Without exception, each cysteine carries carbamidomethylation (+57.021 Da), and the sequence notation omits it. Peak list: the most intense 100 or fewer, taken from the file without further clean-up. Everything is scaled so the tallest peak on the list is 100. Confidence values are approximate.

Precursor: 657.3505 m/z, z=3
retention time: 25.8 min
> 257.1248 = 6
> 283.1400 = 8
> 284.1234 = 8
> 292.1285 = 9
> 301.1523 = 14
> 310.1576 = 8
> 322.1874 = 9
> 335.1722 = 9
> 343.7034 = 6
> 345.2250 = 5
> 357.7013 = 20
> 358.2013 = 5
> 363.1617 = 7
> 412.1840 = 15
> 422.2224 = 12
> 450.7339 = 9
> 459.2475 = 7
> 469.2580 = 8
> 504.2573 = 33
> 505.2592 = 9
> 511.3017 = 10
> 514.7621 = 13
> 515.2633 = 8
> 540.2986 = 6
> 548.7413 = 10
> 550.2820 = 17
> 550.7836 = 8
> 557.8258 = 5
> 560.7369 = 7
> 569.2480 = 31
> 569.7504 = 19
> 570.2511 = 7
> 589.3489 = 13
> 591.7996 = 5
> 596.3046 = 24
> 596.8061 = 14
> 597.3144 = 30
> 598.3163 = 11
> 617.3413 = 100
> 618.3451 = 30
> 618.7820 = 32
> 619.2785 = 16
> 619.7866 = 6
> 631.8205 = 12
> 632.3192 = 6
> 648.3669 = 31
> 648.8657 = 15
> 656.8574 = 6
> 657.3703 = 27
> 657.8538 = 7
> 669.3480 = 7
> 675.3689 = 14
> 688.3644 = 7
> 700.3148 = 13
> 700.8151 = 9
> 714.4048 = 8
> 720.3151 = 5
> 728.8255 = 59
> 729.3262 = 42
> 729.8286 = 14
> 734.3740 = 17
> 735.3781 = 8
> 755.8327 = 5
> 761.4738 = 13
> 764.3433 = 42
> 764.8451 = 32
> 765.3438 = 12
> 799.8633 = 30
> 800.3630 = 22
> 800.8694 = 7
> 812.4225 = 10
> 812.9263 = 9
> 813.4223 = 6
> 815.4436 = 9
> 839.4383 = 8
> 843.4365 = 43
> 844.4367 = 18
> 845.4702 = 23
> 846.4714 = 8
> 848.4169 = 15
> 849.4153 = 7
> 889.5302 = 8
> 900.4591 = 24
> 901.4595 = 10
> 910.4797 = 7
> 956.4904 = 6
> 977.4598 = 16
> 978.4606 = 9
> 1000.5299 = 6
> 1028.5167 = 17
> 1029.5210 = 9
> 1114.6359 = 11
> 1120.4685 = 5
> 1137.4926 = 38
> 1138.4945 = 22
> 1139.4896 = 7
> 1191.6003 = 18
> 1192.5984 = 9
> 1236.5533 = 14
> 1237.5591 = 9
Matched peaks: 675.3689 = y6, 845.4702 = y8, 669.3480 = b5, 335.1722 = b5^2+, 839.4383 = b7, 910.4797 = b8, 591.7996 = b11^2+, 956.4904 = y9-17, 846.4714 = y8 iso1
Putative peptide: AATK(bio)ALGASQGLSALEQK
ID confidence: weak, 40%

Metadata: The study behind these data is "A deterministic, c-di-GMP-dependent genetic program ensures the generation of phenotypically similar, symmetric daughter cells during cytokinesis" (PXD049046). Sample: Myxococcus xanthus. The sample: material: cells; treatment: biotin 100 µM and cephalexin 35 µg/ml; time: 4 h; medium: 1% CTT liquid medium; extract: streptavidin enrichment of biotinylated proteins, on-bead tryptic digest. Proteolytic enzyme: trypsin. Data were collected with HCD fragmentation on Orbitrap Exploris 480.